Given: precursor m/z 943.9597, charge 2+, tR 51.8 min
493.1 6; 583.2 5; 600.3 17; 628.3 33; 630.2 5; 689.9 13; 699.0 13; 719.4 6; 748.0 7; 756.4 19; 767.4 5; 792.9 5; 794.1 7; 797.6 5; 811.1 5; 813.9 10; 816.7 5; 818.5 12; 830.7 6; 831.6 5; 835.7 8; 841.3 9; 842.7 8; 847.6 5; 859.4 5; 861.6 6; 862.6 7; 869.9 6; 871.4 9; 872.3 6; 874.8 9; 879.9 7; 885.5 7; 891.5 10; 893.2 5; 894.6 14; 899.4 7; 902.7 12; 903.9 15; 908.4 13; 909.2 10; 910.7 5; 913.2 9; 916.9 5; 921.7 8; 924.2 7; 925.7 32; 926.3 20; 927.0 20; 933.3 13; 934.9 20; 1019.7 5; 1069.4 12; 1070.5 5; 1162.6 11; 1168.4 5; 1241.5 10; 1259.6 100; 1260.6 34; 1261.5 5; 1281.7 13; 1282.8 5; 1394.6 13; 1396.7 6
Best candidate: FLDDHPGGDDVLLSSTAK
Reliability: 99%
PTMs: none
Chemical formula: C82H127N21O30
Calculated monoisotopic mass: 1885.9058 Da
Mass error: -0.5 ppm
Matched intensity: 52%
Bond coverage: 9 of 17
Observed mass: 1885.905 Da
Residues the ladder does not order: F1-L2, G7-D10, S14-K18
Annotation:
493.1 6 [y5+]; 583.2 5 [unassigned]; 600.3 17 [a5+]; 628.3 33 [b5+]; 630.2 5 [unassigned]; 689.9 13 [y14-H2O++]; 699.0 13 [y14++]; 719.4 6 [y7+]; 748.0 7 [unassigned]; 756.4 19 [y15++]; 767.4 5 [unassigned]; 792.9 5 [unassigned]; 794.1 7 [unassigned]; 797.6 5 [unassigned]; 811.1 5 [unassigned]; 813.9 10 [y16++]; 816.7 5 [unassigned]; 818.5 12 [y8+]; 830.7 6 [unassigned]; 831.6 5 [unassigned]; 835.7 8 [unassigned]; 841.3 9 [unassigned]; 842.7 8 [unassigned]; 847.6 5 [unassigned]; 859.4 5 [unassigned]; 861.6 6 [unassigned]; 862.6 7 [unassigned]; 869.9 6 [unassigned]; 871.4 9 [unassigned]; 872.3 6 [unassigned]; 874.8 9 [unassigned]; 879.9 7 [unassigned]; 885.5 7 [unassigned]; 891.5 10 [unassigned]; 893.2 5 [unassigned]; 894.6 14 [unassigned]; 899.4 7 [unassigned]; 902.7 12 [unassigned]; 903.9 15 [unassigned]; 908.4 13 [unassigned]; 909.2 10 [unassigned]; 910.7 5 [unassigned]; 913.2 9 [unassigned]; 916.9 5 [unassigned]; 921.7 8 [unassigned]; 924.2 7 [unassigned]; 925.7 32 [unassigned]; 926.3 20 [a9+]; 927.0 20 [unassigned]; 933.3 13 [unassigned]; 934.9 20 [prec-H2O++]; 1019.7 5 [unassigned]; 1069.4 12 [b10+]; 1070.5 5 [b10+ isotope]; 1162.6 11 [y12+]; 1168.4 5 [b11+]; 1241.5 10 [y13-H2O+]; 1259.6 100 [y13+]; 1260.6 34 [y13+ isotope]; 1261.5 5 [unassigned]; 1281.7 13 [b12+]; 1282.8 5 [b12+ isotope]; 1394.6 13 [b13+]; 1396.7 6 [y14+]

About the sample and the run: Digestion: trypsin. Dissociation method: CID. Fragment masses are of low resolution, good to about 0.5 m/z.